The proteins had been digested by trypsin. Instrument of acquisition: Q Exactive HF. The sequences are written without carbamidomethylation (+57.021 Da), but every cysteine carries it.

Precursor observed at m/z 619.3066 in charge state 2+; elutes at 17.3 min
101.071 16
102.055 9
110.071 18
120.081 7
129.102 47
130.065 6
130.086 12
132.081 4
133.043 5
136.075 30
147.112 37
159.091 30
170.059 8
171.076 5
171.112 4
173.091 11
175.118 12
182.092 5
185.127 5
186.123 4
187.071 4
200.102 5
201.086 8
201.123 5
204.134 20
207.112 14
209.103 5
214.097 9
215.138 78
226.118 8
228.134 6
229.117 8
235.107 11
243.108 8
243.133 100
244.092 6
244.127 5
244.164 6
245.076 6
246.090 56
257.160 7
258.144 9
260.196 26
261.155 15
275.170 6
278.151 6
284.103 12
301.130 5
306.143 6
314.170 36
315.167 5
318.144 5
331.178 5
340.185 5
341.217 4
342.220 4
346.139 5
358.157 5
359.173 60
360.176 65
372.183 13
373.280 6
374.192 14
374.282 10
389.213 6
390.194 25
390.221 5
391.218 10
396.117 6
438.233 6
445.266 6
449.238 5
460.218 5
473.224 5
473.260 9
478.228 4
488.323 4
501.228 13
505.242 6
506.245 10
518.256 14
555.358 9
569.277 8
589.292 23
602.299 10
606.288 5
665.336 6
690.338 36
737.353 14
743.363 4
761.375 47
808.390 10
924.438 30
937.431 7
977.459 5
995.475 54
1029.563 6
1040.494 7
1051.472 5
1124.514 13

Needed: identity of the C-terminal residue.
K, lysine.

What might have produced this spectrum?
IEAYATAQGEGK (almost certain)

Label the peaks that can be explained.
147.11 -> y1 +K | 204.13 -> y2 +G | 390.19 -> y4 +GE | 518.26 -> y5 +Q | 589.29 -> y6 +A | 690.34 -> y7 +T | 761.38 -> y8 +A | 924.44 -> y9 +Y | 995.48 -> y10 +A | 1124.51 -> y11 +E | 243.13 -> b2 +IE | 314.17 -> b3 +A | 129.10 -> y1-18 | 130.09 -> y1-17 | 186.12 -> y2-18 | 315.17 -> y3-18 | 372.18 -> y4-18 | 501.23 -> y5-17 | 743.36 -> y8-18 | 977.46 -> y10-18 | 215.14 -> a2 | 173.09 -> int. AT | 187.07 -> int. GE | 200.10 -> int. AQ | 201.09 -> int. EA | 207.11 -> int. AY-28 | 226.12 -> int. ATA-18 | 235.11 -> int. AY | 244.09 -> int. GEG | 244.13 -> int. ATA | 306.14 -> int. AYA | 101.07 -> immonium Q | 102.06 -> immonium E | 136.08 -> immonium Y

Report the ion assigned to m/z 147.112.
m/z 147.112 is due to y1, that is, the last residue (K), charge 1+.

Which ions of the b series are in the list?
b2 and b3.